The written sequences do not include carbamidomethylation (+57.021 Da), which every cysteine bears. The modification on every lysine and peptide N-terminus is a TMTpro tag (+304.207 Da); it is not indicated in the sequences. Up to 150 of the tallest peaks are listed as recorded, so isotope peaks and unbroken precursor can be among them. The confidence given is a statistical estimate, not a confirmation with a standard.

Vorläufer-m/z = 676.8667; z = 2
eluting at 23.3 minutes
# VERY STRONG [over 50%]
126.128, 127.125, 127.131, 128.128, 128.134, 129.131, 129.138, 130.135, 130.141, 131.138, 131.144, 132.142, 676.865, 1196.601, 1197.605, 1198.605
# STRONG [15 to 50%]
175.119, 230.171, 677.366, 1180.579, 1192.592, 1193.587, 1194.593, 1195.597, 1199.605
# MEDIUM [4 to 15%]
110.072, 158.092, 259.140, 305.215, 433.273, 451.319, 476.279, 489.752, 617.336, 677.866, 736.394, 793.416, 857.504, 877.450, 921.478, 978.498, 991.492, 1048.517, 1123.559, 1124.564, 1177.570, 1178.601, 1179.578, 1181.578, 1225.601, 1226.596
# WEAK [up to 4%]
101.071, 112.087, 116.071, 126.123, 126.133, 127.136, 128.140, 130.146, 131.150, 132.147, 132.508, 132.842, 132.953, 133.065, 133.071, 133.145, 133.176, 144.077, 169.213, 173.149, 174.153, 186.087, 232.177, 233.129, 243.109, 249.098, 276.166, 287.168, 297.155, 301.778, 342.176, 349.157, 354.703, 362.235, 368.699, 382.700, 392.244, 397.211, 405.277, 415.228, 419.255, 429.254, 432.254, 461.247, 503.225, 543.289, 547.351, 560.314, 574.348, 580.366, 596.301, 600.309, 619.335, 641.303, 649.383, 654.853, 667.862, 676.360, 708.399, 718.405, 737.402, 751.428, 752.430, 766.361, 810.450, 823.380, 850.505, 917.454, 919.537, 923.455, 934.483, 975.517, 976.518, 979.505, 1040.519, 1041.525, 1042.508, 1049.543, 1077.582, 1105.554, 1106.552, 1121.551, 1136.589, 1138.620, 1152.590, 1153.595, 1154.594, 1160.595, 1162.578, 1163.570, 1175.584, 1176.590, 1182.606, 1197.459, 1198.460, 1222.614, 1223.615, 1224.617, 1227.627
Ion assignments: 101.07 immonium Q, 112.09 immonium R-NH3, 126.12 reporter, 126.13 reporter, 126.13 reporter, 127.13 reporter, 127.13 reporter, 127.14 reporter, 128.13 reporter, 128.13 reporter, 128.14 reporter, 129.13 reporter, 129.14 reporter, 130.14 reporter, 130.14 reporter, 130.15 reporter, 131.14 reporter, 131.14 reporter, 131.15 reporter, 132.14 reporter, 132.15 reporter, 133.15 reporter, 158.09 y1-NH3, 175.12 y1, 243.11 internal-GQG, 259.14 y2-NH3, 276.17 y2, 305.22 tag ion, 342.18 internal-GQGV, 362.24 b1, 415.23 y4-NH3, 419.26 b2, 432.25 y4, 476.28 b3, 503.23 internal-PYGQG, 543.29 y5-NH3, 560.31 y5, 600.31 y6-NH3, 617.34 y6, 667.86 precursor-H2O++, 676.87 precursor++, 677.37 precursor++ isotope, 677.87 precursor++ 2nd isotope, 708.40 a5, 736.39 b5, 737.40 b5 isotope, 793.42 b6, 877.45 y8, 917.45 y9-NH3, 921.48 b7, 934.48 y9, 978.50 b8, 979.51 b8 isotope, 991.49 y10, 1160.60 b10-H2O, 1178.60 b10
Candidates, best first:
- GGGPYGQGVTR, confident, 99%
Modifications: only the fixed ones; Formula: C52[13C]7H94N16[15N]2O18; Matched intensity: 65%; Bonds covered: 9 of 10

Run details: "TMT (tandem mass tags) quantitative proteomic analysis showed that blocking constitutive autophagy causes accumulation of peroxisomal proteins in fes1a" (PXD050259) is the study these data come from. The biological material was derived from Arabidopsis thaliana. Experimental condition: material: seedlings; medium: MS solid medium. Protease used: trypsin. The peptide ions were fragmented by HCD; the mass spectrometer was Q Exactive HF.